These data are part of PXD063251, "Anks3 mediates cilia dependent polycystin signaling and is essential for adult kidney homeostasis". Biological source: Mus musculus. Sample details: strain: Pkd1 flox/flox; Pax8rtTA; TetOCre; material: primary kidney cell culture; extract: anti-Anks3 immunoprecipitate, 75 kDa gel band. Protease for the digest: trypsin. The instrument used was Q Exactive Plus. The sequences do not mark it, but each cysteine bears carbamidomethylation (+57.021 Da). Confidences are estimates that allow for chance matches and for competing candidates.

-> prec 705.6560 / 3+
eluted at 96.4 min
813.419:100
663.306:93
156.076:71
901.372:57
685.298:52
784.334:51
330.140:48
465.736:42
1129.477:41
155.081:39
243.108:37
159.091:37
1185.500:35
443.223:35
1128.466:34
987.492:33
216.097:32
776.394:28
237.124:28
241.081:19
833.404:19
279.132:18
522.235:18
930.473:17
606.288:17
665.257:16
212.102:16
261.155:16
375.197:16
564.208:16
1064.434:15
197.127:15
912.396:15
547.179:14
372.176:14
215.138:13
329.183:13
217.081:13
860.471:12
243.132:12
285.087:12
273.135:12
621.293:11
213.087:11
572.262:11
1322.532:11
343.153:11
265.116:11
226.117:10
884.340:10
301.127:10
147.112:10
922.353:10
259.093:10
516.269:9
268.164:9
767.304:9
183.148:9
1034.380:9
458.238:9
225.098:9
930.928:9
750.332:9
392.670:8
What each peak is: 156.076 y1, 243.108 y2, 330.140 y3, 443.223 y4, 606.288 y5, 663.306 y6, 776.394 y7, 833.404 y8, 930.473 y9, 465.736 y9^2, 987.492 y10, 301.127 b2, 572.262 b4, 784.334 b6, 392.670 b6^2, 912.396 b7, 1128.466 b9, 1185.500 b10, 225.098 y2-H2O, 767.304 b6-NH3, 1322.532 b12-NH3, 273.135 a2, 155.081 internal GP, 212.102 internal GPG, 213.087 internal DP, 217.081 internal TD, 268.164 internal PGL, 159.091 Imm-W, 1129.477 b9 isotope
Match: NWRDPDQTDGPGLGYLSSH (prob. 99%)
Modifications: none; Calculated monoisotopic mass: 2113.9453 Da; Precursor error: +0.4 ppm; Backbone bonds with an ion: 14 of 18; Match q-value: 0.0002; Specificity: one end was not made by the enzyme